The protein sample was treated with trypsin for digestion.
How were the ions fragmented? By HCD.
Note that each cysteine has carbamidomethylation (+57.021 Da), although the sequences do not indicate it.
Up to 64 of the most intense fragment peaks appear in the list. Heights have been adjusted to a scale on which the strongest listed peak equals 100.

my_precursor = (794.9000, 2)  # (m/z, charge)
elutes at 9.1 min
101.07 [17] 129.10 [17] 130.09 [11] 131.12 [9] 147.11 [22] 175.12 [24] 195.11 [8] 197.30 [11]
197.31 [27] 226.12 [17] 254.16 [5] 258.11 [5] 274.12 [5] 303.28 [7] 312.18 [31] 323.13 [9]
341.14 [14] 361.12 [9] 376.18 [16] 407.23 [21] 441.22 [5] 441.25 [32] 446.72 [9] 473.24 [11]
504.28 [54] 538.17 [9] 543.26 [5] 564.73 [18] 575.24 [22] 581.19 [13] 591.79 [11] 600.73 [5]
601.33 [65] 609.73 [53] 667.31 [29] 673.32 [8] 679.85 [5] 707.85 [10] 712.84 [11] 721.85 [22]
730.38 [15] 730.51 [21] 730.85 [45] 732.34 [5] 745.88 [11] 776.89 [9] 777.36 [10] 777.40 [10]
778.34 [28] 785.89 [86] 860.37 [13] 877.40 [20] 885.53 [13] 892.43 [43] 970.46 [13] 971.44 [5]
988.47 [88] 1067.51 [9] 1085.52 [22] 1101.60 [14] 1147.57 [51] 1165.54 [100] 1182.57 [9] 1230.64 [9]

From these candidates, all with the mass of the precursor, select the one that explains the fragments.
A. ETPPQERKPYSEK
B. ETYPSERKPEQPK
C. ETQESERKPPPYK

Answer C: ETQESERKPPPYK.

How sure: very high
Fragment matches: immonium Q 101.07 | y1-18 129.10 | y1-17 130.09 | y1 147.11 | int(PP) 195.11 | int(QE) 258.11 | b3-18 341.14 | y3 407.23 | y4 504.28 | b9^2 543.26 | b10^2 591.79 | y5 601.33 | y11^2 679.85 | b12-18^2 712.84 | b12^2 721.85 | y12^2 730.38 | p-18^2 785.89 | b7 860.37 | y7 885.53 | b8-18 970.46 | b8-17 971.44 | b8 988.47 | b9-18 1067.51 | b9 1085.52 | y9 1101.60 | b10-17 1165.54 | b10 1182.57 | y10 1230.64